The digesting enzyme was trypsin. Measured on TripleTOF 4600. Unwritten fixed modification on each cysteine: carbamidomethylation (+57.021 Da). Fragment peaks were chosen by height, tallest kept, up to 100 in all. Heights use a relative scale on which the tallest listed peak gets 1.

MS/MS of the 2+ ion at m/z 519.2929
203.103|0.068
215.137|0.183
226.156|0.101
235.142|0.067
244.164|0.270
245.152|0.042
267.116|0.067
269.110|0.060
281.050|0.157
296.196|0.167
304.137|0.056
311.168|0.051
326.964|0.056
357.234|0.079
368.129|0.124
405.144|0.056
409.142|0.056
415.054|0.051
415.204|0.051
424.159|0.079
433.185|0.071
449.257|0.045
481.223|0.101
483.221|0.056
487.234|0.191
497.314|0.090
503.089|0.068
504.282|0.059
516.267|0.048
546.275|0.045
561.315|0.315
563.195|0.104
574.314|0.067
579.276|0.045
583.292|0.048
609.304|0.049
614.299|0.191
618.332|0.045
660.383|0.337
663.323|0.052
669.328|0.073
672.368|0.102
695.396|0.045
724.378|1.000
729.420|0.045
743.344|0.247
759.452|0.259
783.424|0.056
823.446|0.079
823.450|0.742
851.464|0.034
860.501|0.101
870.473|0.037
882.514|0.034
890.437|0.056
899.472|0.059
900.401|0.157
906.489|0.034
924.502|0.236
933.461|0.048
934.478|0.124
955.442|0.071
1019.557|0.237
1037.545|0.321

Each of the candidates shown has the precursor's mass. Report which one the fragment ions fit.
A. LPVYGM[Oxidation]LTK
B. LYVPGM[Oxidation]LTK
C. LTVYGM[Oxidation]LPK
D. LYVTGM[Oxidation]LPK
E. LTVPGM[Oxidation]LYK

It is C, LTVYGM[Oxidation]LPK. b and y ions matched: 1 for A, 1 for B, 7 for C, 4 for D and 4 for E.

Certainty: very high, 99%
Fragment assignments: 215.137 b2; 226.156 y2-H2O; 244.164 y2; 296.196 b3-H2O; 368.129 int. YGM[Oxidation]; 415.204 int. GM[Oxidation]LP; 497.314 y5-CH4SO; 504.282 y4; 561.315 y5; 663.323 b6-H2O; 724.378 y6; 759.452 y7-CH4SO; 823.446 y7; 860.501 y8-CH4SO; 906.489 y8-H2O; 924.502 y8